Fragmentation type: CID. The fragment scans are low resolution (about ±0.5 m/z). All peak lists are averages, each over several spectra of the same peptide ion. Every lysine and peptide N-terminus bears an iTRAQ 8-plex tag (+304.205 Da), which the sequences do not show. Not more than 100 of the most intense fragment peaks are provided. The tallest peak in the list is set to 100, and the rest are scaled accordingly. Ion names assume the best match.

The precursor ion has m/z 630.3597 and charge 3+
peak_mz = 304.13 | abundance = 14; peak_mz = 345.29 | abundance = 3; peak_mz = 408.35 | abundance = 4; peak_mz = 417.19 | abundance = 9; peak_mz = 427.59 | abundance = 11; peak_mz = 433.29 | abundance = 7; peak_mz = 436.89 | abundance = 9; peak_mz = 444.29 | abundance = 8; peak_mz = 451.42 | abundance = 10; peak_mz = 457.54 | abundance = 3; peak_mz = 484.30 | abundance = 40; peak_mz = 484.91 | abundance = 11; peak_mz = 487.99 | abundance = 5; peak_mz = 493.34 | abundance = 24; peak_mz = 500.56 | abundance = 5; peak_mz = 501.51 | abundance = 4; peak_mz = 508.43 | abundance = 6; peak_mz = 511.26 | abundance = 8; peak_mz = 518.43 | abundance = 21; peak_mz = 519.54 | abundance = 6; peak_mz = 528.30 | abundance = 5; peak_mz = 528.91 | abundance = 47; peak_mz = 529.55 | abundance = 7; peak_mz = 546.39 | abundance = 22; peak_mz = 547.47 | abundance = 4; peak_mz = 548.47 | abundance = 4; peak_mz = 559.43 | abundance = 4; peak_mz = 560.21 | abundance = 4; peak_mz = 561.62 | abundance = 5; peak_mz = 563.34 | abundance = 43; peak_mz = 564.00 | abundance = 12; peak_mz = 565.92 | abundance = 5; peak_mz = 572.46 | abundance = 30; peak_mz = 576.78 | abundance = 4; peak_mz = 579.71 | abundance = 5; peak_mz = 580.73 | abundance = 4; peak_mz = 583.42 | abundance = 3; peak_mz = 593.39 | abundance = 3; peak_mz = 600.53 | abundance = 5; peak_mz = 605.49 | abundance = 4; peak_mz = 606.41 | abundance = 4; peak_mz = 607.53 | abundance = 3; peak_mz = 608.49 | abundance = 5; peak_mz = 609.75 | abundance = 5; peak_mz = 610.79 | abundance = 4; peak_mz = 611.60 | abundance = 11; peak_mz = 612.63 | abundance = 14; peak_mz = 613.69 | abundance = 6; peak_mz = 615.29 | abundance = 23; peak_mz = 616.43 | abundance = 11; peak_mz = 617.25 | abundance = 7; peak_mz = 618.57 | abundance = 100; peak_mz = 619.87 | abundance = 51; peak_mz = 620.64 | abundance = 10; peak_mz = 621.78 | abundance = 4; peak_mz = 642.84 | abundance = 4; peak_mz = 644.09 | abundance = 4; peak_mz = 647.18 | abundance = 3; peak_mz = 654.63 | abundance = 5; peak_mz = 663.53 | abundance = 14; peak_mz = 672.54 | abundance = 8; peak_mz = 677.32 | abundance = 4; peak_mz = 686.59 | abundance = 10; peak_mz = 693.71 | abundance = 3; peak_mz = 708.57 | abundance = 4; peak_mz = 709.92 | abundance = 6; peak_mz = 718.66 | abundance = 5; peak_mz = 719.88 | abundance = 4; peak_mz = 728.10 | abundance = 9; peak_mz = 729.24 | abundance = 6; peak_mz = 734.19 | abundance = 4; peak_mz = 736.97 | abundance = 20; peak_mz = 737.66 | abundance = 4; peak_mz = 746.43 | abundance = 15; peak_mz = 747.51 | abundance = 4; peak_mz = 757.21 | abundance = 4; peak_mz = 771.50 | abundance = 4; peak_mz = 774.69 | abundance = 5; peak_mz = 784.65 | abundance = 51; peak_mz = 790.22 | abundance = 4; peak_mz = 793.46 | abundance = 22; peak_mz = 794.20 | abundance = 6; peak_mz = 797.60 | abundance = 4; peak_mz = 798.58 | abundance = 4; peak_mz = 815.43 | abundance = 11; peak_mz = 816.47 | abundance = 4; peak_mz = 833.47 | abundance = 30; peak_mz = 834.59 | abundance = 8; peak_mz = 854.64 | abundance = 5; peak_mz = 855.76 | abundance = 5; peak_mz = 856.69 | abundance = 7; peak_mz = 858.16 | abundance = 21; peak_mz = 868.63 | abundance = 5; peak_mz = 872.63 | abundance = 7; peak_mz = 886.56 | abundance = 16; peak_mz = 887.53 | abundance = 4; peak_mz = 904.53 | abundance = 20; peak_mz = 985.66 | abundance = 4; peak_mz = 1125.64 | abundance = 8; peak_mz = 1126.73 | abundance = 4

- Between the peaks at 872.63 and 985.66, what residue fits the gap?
  Measured gap 113.03 versus residue mass 113.08: a match to leucine or isoleucine (L/I).

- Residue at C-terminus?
  Arginine [R].

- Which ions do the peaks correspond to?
  304.13 y2 +ER | 746.43 y6 | 833.47 y7 +S | 904.53 y8 +A | 672.54 y12²⁺ | 433.29 b1 +Q | 546.39 b2 +I | 771.50 b4 +PQ | 872.63 b5 +T | 436.89 b5²⁺ | 985.66 b6 +L | 493.34 b6²⁺ | 528.91 b7²⁺ +A | 572.46 b8²⁺ +S | 686.59 b10²⁺ +ID | 736.97 b11²⁺ +T | 793.46 b12²⁺ +L | 858.16 b13²⁺ +E | 815.43 y7-H2O | 663.53 y12-H2O²⁺ | 563.34 b8-H2O²⁺ | 619.87 b9-H2O²⁺ | 728.10 b11-H2O²⁺ | 784.65 b12-H2O²⁺ | 417.19 y3 or y7²⁺ | 518.43 a2 or y4 | 547.47 b2 13C | 747.51 y6 13C | 834.59 y7 13C

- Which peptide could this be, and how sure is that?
  QIPQTLASIDTLER
Probability: 0.99

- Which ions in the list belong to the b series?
  b1, b2, b4, b5, b6, b7, b8, b10, b11, b12 and b13.

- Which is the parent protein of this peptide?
  Pre-mRNA-processing factor 19 homolog 2 (PRP19B, O22785), residues 195 to 208.

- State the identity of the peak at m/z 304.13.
  The identity of the m/z 304.13 peak is y2: the last 2 residues (ER), charge 1+.